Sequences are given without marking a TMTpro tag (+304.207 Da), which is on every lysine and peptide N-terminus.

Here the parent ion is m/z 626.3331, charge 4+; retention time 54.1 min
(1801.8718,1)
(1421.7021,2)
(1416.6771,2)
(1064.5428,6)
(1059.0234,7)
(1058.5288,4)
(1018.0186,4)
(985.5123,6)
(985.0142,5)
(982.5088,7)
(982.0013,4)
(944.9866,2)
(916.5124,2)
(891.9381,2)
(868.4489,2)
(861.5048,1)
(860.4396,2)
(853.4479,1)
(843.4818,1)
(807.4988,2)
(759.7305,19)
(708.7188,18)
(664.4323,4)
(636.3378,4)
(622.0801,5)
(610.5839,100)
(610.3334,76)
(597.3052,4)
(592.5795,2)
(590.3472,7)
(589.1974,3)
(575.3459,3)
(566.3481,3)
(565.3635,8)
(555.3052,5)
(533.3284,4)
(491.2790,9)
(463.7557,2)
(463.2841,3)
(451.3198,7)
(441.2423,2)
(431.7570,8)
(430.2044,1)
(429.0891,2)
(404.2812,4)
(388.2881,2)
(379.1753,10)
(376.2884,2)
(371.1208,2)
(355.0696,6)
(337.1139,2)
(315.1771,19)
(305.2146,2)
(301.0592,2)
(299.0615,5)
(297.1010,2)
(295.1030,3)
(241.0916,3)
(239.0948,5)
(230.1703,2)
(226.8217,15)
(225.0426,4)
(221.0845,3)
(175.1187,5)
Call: VEGISALRDESDKDGM[+15.9949]R, 0.90
Elemental formula: C91[13C]14H178N26[15N]4O37S; Monoisotopic mass: 2501.3041 Da; Neutral mass: 2501.303 Da
Fragment ions: {"y1": 175.1187, "y4-NH3^2+": 239.0948, "tag ion": 305.2146, "y3-CH4SO": 315.1771, "a1": 376.2884, "y3": 379.1753, "b1": 404.2812, "y4-CH4SO": 430.2044, "y5-CH4SO^2+": 431.7570, "y5^2+": 463.7557, "b2": 533.3284, "b3": 590.3472, "parent-CH4SO^4+": 610.3334, "parent-CH4SO^4+ 13C": 610.5839, "parent-NH3^4+": 622.0801, "b14^3+": 708.7188, "b6-H2O": 843.4818, "b6": 861.5048, "y13-NH3^2+": 891.9381}

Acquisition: Enzyme: trypsin. Measured on Orbitrap Fusion Lumos.